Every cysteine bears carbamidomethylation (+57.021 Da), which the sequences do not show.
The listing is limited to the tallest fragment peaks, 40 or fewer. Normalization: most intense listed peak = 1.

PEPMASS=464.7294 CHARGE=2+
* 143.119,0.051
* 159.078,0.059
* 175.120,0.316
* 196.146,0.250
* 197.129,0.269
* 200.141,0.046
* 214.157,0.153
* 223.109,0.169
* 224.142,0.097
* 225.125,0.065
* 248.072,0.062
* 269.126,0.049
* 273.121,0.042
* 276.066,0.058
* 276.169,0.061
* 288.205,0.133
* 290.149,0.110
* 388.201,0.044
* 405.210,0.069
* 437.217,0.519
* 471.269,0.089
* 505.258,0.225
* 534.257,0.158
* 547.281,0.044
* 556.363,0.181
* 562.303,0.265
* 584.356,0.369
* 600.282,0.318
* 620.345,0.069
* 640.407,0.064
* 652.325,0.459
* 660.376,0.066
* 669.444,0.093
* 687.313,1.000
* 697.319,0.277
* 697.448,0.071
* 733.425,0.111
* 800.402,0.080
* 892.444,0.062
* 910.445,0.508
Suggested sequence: QLSYFDR
ID confidence: high
Modified residues: none
Elemental formula: C42H61N11O13
Cleavages seen: 6 of 6
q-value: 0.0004
Source protein: Tight junction protein 1 (TJP1, Q07157)
Location: 1358-1364
Taxon: Homo sapiens
Observed mass: 927.444 Da
Order not shown by the fragments: none
Marked peaks: y1 at 175.120, a2 at 214.157, b2-H2O at 224.142, b2-NH3 at 225.125, y2-NH3 at 273.121, y2 at 290.149, y3 at 437.217, y4 at 600.282, y5 at 687.313, y6 at 800.402

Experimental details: Sample from Homo sapiens. Sample details: material: laser-microdissected glomeruli (FFPE kidney biopsy); clinical group: C3 glomerulonephritis. The digestion used trypsin.